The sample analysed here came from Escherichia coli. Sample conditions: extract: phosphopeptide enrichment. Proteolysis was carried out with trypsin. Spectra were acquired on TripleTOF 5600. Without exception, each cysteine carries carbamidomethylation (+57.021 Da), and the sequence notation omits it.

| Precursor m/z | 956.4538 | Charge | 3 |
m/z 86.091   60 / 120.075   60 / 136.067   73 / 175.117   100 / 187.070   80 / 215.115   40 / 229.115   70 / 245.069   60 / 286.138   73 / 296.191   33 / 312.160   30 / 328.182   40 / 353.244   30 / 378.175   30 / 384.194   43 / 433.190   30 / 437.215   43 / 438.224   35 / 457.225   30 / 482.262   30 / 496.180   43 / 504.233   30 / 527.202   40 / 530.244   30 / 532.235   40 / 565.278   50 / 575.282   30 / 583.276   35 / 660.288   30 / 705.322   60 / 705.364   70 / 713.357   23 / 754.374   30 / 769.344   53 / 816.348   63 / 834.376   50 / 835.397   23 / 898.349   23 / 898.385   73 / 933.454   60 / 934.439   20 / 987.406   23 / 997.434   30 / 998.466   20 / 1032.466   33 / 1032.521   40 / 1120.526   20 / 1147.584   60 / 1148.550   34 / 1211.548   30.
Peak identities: y1 (175.117), b2 (187.070), b3 (286.138), y7 (898.385), y6 (769.344), y7-CH4SO (834.376), y4 (565.278), y3 (437.215), b5-H2O (482.262), y8 (997.434), y10 (1211.548)
Leading candidate: EGVITVEDGTGLQDELDVVEGM[Oxidation]QFDR 0.90
Modified residues: oxidation on M22
Formula: C120H191N31O48S
Matched intensity: 28%
Cleavages seen: 9 of 25
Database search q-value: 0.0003
Protein match: Chaperonin GroEL (groEL, P0A6F7)
Species: Escherichia coli
Neutral mass: 2866.340 Da
Order not shown by the fragments: E1-G2, I4-L16, D17-V18, G21-M22, F24-D25